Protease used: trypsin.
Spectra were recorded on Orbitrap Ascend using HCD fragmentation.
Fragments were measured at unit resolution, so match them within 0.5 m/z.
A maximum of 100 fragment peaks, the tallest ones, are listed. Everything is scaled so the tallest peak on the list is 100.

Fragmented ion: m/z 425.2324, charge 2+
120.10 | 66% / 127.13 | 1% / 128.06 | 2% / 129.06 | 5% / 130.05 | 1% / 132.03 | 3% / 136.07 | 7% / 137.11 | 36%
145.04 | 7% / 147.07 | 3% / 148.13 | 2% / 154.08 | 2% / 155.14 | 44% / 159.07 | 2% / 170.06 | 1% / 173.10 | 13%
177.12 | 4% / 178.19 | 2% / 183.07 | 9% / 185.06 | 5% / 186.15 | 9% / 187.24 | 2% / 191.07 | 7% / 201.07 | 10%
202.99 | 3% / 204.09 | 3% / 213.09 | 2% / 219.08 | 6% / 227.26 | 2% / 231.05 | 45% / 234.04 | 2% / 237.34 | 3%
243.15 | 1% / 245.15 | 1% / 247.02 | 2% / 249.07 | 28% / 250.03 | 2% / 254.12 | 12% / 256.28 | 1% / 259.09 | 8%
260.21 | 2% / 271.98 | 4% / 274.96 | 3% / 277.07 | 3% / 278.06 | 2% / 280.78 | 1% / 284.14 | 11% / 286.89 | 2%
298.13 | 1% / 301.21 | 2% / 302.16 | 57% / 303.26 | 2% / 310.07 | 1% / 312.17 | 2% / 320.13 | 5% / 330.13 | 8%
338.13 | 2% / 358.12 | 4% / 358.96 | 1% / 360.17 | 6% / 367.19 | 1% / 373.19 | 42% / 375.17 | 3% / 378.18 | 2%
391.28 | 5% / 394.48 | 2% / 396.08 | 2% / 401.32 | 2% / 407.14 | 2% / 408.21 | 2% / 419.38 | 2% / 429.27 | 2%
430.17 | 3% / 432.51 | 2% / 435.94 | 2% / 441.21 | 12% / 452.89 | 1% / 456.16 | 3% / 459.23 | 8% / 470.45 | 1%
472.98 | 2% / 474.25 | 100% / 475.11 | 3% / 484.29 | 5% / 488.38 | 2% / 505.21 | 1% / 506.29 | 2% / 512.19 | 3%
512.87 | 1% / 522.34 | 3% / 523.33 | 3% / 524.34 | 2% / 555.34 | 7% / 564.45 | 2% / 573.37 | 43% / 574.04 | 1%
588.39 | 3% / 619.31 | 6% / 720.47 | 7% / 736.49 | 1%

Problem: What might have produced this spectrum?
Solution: EFVTAFK[Label:13C(6)15N(2)]
P(correct): 99%

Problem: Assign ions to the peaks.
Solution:
120.10 Imm-F
137.11 y1-H2O
155.14 y1
249.07 a2
259.09 b2-H2O
277.07 b2
284.14 y2-H2O
302.16 y2
358.12 b3-H2O
358.96 b3-H2O isotope
373.19 y3
459.23 b4-H2O
474.25 y4
475.11 y4 isotope
555.34 y5-H2O
573.37 y5
720.47 y6

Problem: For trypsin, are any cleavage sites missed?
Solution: Missed sites: 0.